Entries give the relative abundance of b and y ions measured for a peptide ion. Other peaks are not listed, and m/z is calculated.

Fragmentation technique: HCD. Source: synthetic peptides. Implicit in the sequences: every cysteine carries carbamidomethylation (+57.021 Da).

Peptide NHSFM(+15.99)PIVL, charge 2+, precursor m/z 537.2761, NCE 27
- 132.1019;15 y1
- 231.1703;44 y2
- 252.1091;5 b2
- 317.1261;29 b5²⁺
- 339.1411;3 b3
- 365.6525;18 b6²⁺
- 422.1945;44 b7²⁺
- 441.3072;9 y4
- 471.7287;13 b8²⁺
- 486.2096;5 b4
- 633.2449;100 b5
- 730.2977;2 b6
- 843.3818;68 b7
- 942.4502;14 b8

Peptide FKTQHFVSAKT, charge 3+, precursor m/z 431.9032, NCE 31
- 120.0655;100 y1
- 248.1605;19 y2
- 276.1707;16 b2
- 319.1976;5 y3
- 321.6715;12 b5²⁺
- 377.2183;6 b3
- 395.2057;25 b6²⁺
- 406.2296;26 y4
- 444.7400;6 b7²⁺
- 459.2456;13 y8²⁺
- 488.2560;11 b8²⁺
- 505.2980;24 y5
- 509.7694;32 y9²⁺
- 523.7745;9 b9²⁺
- 573.8170;16 y10²⁺
- 587.8220;5 b10²⁺
- 642.3358;30 b5
- 789.4254;16 y7
- 1046.5417;5 b9

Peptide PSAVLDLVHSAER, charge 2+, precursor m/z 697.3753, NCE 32
- 175.1190;14 y1
- 185.0921;16 b2
- 256.1292;64 b3
- 304.1616;3 y2
- 355.1976;44 b4
- 375.1987;5 y3
- 406.2247;3 y7²⁺
- 462.2307;25 y4
- 463.7382;4 y8²⁺
- 468.2816;9 b5
- 520.2802;8 y9²⁺
- 569.8144;5 y10²⁺
- 583.3086;21 b6
- 599.2896;53 y5
- 605.3329;18 y11²⁺
- 648.8489;21 y12²⁺
- 696.3926;7 b7
- 698.3580;43 y6
- 795.4611;4 b8
- 811.4421;42 y7
- 926.4690;87 y8
- 932.5200;5 b9
- 1019.5520;2 b10
- 1039.5531;100 y9
- 1138.6215;27 y10
- 1209.6586;17 y11
- 1219.6317;4 b12
- 1296.6907;20 y12

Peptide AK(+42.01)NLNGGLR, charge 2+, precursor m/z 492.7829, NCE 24
- 175.1190;4 y1
- 242.1499;48 b2
- 292.1635;6 b5²⁺
- 356.1928;20 b3
- 402.2459;9 y4
- 457.2643;15 y8²⁺
- 469.2769;9 b4
- 516.2889;27 y5
- 629.3729;19 y6
- 743.4158;100 y7

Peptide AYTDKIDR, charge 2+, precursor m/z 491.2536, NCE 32
- 175.1190;25 y1
- 235.1077;22 b2
- 266.1661;5 y4²⁺
- 290.1459;9 y2
- 323.6796;7 y5²⁺
- 336.1554;3 b3
- 374.2034;39 y6²⁺
- 403.2299;22 y3
- 455.7351;33 y7²⁺
- 531.3250;38 y4
- 646.3519;41 y5
- 692.3614;1 b6
- 747.3995;100 y6
- 807.3883;2 b7
- 910.4629;6 y7

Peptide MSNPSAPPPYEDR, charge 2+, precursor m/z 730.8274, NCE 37
- 175.1190;19 y1
- 219.0798;5 b2
- 290.1459;9 y2
- 333.1227;7 b3
- 388.6823;14 y6²⁺
- 419.1885;2 y3
- 430.1755;1 b4
- 437.2087;16 y7²⁺
- 582.2518;2 y4
- 588.2446;1 b6
- 679.3046;17 y5
- 776.3574;28 y6
- 873.4101;100 y7
- 944.4472;15 y8
- 1031.4792;14 y9
- 1128.5320;30 y10

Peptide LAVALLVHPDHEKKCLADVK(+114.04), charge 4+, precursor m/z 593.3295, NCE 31
- 185.1284;100 b2
- 261.1557;58 y1
- 284.1969;36 b3
- 355.2340;14 b4
- 360.2242;25 y2
- 468.3181;8 b5
- 474.2526;2 y7²⁺
- 475.2511;7 y3
- 538.3000;4 y8²⁺
- 546.2882;5 y4
- 564.2825;4 y13³⁺
- 597.3053;8 y14³⁺
- 635.0000;21 y15³⁺
- 671.3508;12 y10²⁺
- 672.6947;20 y16³⁺
- 696.3737;35 y17³⁺
- 729.3965;34 y18³⁺
- 753.0756;13 y19³⁺
- 777.3907;33 y12²⁺
- 845.9201;34 y13²⁺
- 856.4692;6 b15²⁺
- 895.4543;31 y14²⁺
- 951.9963;26 y15²⁺
- 1008.5384;17 y16²⁺
- 1044.0570;15 y17²⁺
- 1553.7740;2 y12

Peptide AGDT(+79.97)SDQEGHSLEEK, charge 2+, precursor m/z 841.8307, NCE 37
- 129.0659;31 b2
- 147.1128;100 y1
- 244.0928;33 b3
- 276.1554;36 y2
- 405.1980;40 y3
- 518.2820;30 y4
- 605.3141;76 y5
- 742.3730;33 y6
- 799.3945;85 y7
- 928.4371;42 y8
- 1056.4956;25 y9
- 1171.5226;28 y10
- 1258.5546;44 y11

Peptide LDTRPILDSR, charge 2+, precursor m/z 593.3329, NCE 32
- 175.1190;5 y1
- 229.1183;2 b2
- 262.1510;90 y2
- 350.7030;1 y6²⁺
- 479.2774;100 y8²⁺
- 486.2671;4 b4
- 696.4039;33 b6
- 700.3988;14 y6
- 809.4880;1 b7
- 924.5149;31 b8

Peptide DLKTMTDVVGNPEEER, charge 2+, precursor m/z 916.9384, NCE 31
- 175.1190;15 y1
- 304.1616;23 y2
- 357.2133;15 b3
- 458.2609;46 b4
- 589.3014;15 b5
- 659.2995;54 y5
- 690.3491;8 b6
- 773.3424;15 y6
- 802.8829;54 y14²⁺
- 805.3760;23 b7
- 830.3639;100 y7
- 859.4249;31 y15²⁺
- 904.4445;15 b8
- 929.4323;77 y8
- 1003.5129;15 b9
- 1028.5007;54 y9
- 1143.5277;46 y10
- 1244.5753;77 y11
- 1375.6158;54 y12
- 1476.6635;62 y13

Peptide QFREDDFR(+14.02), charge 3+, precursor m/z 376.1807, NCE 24
- 168.6051;2 y2²⁺
- 189.1346;23 y1
- 226.1186;2 y3²⁺
- 281.1426;3 b4²⁺
- 336.2030;100 y2
- 338.6561;1 b5²⁺
- 426.2039;16 y6²⁺
- 451.2299;28 y3
- 469.7038;2 b7²⁺
- 499.7382;28 y7²⁺
- 561.2780;1 b4
- 566.2569;8 y4
- 695.2995;3 y5